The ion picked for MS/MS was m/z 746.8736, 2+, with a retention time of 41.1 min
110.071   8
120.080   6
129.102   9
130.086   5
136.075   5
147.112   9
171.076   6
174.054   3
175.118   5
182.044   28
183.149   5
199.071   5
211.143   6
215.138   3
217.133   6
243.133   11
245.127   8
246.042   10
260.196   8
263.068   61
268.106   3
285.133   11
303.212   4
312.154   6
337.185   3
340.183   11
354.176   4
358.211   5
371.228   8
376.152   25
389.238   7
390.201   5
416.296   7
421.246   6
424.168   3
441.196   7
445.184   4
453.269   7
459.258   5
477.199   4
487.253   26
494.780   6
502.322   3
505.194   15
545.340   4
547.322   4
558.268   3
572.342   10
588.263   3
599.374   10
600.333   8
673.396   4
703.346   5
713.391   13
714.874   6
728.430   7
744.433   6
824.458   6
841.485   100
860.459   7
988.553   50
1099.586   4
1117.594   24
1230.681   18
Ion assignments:
841.485 → y7
263.068 → b2
988.553 → y8
487.253 → internal LEFP
376.152 → b3
1117.594 → y9
1230.681 → y10
505.194 → b4
243.133 → internal LE
129.102 → y1-H2O
147.112 → y1
245.127 → internal FP
416.296 → y3
441.196 → b4-CH4SO
312.154 → b3-CH4SO
744.433 → y6
421.246 → y7++
714.874 → precursor-CH4SO++
824.458 → y7-NH3
494.780 → y8++
217.133 → internal FP-CO
120.080 → imm(F)
130.086 → y1-NH3
199.071 → b2-CH4SO
390.201 → internal LEF
673.396 → y5
477.199 → a4
545.340 → y4
303.212 → y2
1099.586 → y9-H2O
215.138 → internal LE-CO
588.263 → b5-CH4SO
Candidate: DM[Oxidation]LEFPAQELRK
P(correct): 0.99
Formula: C65H105N17O21S | Calculated mass: 1491.7392 Da | Source protein: Transcription elongation factor SPT5 (SUPT5H, O00267) | Taxon: Homo sapiens | Observed mass: 1491.733 Da

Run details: Sample from Homo sapiens. Sample conditions: strain: HEK293; material: cells; extract: total proteome; method: SILAC labelling; fraction: 10. Proteins were cut into peptides with trypsin. How were the ions fragmented? By HCD.